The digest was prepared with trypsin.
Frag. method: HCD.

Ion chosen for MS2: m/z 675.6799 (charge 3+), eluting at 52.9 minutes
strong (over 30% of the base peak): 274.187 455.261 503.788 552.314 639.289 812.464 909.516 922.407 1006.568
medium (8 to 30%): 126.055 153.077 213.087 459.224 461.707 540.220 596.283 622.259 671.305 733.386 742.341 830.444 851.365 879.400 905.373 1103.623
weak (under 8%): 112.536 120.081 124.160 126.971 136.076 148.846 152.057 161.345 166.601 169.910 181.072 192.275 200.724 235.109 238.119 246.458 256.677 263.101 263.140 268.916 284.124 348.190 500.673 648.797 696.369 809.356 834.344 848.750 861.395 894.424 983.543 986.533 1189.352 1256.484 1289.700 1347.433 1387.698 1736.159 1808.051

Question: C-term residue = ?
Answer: Arginine (R).

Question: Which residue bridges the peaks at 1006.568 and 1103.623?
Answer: Observed 97.055, residue mass 97.053, matched to proline (P).

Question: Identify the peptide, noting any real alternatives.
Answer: (+43.01)-HPFDVPDAPPPPNIVDVR [0.99]

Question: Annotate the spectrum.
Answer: 274.187 [y2 +VR], 812.464 [y7], 909.516 [y8 +P], 455.261 [y8^2+], 1006.568 [y9 +P], 503.788 [y9^2+], 1103.623 [y10 +P], 552.314 [y10^2+], 181.072 [b1 +(+43.01)-H], 540.220 [b4 +PFD], 639.289 [b5 +V], 851.365 [b7 +PD], 922.407 [b8 +A], 461.707 [b8^2+], 153.077 [a1], 213.087 [internal PD], 235.109 [internal FD-28], 263.101 [internal FD], 284.124 [internal PDA], 459.224 [internal PFDV], 671.305 [internal PFDVPD], 120.081 [F immonium]